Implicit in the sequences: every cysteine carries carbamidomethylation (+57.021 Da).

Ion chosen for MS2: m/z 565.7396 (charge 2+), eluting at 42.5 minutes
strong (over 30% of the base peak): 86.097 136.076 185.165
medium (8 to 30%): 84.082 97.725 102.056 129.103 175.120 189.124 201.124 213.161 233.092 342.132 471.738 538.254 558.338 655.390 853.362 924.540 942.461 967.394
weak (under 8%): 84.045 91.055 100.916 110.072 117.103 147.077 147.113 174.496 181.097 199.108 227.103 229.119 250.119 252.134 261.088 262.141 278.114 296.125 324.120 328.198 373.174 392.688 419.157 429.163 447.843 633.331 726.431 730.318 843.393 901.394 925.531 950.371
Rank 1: YNGEEFEDK 99%
Calculated mass: 1129.4564 Da | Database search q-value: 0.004 | Precursor neutral mass: 1129.465 Da | Order not shown by the fragments: G3-E5, F6-E7
Ion assignments:
84.045 → immonium E-H2O
84.082 → immonium K-NH3
102.056 → immonium E
129.103 → y1-H2O
136.076 → immonium Y
147.113 → y1
250.119 → a2
261.088 → b2-NH3
262.141 → y2
278.114 → b2
373.174 → y3-H2O
538.254 → y4
853.362 → y7
950.371 → y8-NH3
967.394 → y8

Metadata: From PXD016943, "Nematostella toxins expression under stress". The specimen is from Nematostella vectensis. Recorded for this sample: material: whole polyps (3 females pooled); strain: North Carolina population; treatment: control (20 °C, normal conditions). Enzyme: trypsin. Fragmentation was carried out by HCD, with Q Exactive as the instrument.